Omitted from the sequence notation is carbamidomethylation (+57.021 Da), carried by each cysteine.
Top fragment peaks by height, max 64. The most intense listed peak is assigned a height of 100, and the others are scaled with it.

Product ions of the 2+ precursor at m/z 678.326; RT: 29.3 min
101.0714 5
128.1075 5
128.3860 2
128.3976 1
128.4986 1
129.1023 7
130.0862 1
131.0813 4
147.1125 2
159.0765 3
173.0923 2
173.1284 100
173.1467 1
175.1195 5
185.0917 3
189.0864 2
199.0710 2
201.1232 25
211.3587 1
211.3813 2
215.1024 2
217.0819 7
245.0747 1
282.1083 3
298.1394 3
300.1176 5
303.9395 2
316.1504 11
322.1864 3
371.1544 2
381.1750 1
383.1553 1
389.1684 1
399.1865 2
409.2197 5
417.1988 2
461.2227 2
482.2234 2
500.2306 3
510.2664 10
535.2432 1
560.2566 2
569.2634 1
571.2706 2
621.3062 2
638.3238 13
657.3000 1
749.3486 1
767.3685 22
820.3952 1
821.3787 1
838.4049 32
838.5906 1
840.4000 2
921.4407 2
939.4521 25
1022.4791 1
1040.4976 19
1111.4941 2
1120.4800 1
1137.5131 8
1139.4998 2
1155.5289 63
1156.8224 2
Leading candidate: TVDTTAEQTSFR 99%
Chemical formula: C56H90N16O23
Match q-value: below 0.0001
From protein: Titin (Ttn, A2ASS6)
Position in protein: 14833-14844
Measured neutral mass: 1354.637 Da
Order taken from the database: T1-V2
Assigned peaks:
175.1195  y1
322.1864  y2
409.2197  y3
510.2664  y4
638.3238  y5
767.3685  y6
838.4049  y7
939.4521  y8
1040.4976  y9
1155.5289  y10
201.1232  b2
316.1504  b3
417.1988  b4
820.3952  y7-H2O
821.3787  y7-NH3
921.4407  y8-H2O
461.2227  y8-H2O++
1137.5131  y10-H2O
569.2634  y10-H2O++
298.1394  b3-H2O
399.1865  b4-H2O
500.2306  b5-H2O
571.2706  b6-H2O
173.1284  a2
173.0923  TA internal
189.0864  TS internal
199.0710  DT-H2O internal
215.1024  VD internal
217.0819  DT internal
389.1684  DTTA internal
101.0714  imm. Q

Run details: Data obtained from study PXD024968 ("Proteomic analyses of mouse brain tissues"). The sample was sourced from Mus musculus. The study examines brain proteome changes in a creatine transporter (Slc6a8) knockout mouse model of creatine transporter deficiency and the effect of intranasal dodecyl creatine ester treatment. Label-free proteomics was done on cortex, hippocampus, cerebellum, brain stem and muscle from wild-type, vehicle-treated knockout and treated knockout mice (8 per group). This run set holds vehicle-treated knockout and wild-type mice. The peptides result from digestion with trypsin. Instrument = Q Exactive HF; fragmentation = HCD.